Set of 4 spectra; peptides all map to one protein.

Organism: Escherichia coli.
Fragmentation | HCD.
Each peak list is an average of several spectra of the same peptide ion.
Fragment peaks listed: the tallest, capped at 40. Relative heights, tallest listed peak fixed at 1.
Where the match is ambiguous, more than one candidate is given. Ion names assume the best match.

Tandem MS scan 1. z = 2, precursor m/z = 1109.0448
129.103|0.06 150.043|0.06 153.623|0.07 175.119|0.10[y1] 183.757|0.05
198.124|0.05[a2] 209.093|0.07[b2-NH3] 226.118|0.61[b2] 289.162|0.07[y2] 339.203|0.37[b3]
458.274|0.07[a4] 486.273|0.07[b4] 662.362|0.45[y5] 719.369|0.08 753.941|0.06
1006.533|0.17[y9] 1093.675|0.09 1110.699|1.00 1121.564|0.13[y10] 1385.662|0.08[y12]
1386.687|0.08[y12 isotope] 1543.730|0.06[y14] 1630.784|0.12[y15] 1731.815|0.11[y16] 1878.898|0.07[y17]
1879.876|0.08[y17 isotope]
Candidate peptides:
* PQLFTSGTTYDASSVPLYNR (prob. 99%)

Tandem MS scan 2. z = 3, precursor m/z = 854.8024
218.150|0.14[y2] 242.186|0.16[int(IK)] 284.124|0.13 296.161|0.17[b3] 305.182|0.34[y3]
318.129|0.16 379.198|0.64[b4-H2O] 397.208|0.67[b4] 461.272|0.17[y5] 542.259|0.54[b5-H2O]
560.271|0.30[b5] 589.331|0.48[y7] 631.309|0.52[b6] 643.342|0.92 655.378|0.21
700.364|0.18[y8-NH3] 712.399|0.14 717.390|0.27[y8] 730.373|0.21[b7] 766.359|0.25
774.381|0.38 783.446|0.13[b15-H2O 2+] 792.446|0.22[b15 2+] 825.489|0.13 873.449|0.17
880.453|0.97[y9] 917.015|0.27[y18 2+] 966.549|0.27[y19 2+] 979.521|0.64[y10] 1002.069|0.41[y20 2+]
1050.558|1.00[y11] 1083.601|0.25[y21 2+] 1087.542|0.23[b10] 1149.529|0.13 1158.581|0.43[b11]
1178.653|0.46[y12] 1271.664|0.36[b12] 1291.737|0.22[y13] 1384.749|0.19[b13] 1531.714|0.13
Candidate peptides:
* Q(pyro)ALTYAVNKDAIIKAVYQGAGVSAK (prob. 99%)

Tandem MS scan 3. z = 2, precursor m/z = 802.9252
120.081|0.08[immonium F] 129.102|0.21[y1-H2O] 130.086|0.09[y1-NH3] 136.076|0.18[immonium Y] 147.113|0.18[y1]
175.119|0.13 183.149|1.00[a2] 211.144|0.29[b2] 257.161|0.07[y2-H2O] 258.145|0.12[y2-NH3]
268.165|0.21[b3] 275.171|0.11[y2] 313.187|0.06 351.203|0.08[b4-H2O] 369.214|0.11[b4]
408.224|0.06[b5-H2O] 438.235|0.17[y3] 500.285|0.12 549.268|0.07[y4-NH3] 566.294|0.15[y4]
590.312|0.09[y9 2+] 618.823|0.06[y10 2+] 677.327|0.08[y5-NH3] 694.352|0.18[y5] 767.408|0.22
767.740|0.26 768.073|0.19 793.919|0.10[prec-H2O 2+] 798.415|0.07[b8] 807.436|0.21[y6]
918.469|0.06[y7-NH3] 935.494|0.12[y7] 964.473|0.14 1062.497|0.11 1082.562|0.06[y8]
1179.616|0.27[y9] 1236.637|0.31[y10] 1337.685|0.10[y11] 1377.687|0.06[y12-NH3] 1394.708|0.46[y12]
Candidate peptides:
* PIGTGPFQLQQYQK (prob. 99%)

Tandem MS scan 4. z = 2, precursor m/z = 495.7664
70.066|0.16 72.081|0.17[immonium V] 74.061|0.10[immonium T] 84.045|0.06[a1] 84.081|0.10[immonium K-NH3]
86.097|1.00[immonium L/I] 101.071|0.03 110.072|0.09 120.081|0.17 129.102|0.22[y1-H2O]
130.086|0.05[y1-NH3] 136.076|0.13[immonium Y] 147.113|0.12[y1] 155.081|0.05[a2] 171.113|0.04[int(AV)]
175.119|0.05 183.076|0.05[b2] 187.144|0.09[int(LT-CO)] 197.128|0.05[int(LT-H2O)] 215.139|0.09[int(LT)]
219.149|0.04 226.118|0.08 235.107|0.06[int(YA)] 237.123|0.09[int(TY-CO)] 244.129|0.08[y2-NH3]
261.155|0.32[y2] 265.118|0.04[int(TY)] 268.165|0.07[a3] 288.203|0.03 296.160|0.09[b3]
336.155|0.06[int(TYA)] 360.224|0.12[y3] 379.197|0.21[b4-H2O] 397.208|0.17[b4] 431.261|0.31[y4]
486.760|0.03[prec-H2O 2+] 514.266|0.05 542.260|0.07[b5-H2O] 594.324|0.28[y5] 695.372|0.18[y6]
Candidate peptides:
* Q(pyro)ALTYAVNK (prob. 99%)

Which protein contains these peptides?
Dipeptide-binding protein (dppA, P23847).

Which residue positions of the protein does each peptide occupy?
PQLFTSGTTYDASSVPLYNR (44-63), PIGTGPFQLQQYQK (207-220), QALTYAVNK (311-319), QALTYAVNKDAIIKAVYQGAGVSAK (311-335).

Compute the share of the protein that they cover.
59/535 residues (11%).